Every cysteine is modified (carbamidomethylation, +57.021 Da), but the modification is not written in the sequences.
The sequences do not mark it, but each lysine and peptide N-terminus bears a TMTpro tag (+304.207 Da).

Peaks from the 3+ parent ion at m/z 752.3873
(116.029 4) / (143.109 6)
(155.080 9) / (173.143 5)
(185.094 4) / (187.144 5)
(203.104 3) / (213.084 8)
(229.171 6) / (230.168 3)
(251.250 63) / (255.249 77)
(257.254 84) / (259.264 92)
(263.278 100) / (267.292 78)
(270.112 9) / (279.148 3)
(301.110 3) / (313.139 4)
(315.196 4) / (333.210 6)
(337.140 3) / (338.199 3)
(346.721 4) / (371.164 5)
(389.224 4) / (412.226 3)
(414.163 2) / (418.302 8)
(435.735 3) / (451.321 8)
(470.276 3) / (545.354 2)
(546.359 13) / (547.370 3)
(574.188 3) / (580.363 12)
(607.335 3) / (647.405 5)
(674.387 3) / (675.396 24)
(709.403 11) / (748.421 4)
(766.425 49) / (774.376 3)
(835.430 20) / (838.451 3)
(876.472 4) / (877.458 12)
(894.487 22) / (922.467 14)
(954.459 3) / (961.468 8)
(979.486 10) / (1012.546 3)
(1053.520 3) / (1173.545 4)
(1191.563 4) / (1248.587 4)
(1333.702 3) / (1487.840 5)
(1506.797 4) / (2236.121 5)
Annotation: 418.302: b1; 451.321: y1; 546.359: b2; 580.363: y2; 647.405: a3; 675.396: b3; 709.403: y3; 748.421: y4-H2O; 766.425: y4; 835.430: b4; 876.472: y5-H2O; 877.458: y5-NH3; 894.487: y5; 922.467: b5; 961.468: b6-H2O; 979.486: b6; 1173.545: b8-H2O; 1191.563: b8; 1248.587: b9; 1333.702: y10
Interpretation: LQECSGPDGLQGEEK, probability 0.99
PTMs: only the fixed ones
Monoisotopic mass: 2254.1397 Da
Bond coverage: 13 of 14
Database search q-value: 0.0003
From protein: Protein kintoun (Dnaaf2, A0A8C2M3E8)
Order not fixed by the main ion series: P7-D8

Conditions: The analysed material came from Cricetulus griseus. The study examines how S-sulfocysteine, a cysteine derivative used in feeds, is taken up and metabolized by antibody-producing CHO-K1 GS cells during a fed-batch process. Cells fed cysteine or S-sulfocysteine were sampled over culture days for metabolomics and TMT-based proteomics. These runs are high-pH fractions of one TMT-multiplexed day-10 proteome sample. Experimental condition: run type: fraction series; strain: CHO-K1 GS; material: cells; extract: tryptic peptides, high pH reversed-phase fraction; fraction: fraction 1. The digesting enzyme was trypsin. The mass spectrometer used for acquisition was timsTOF Pro.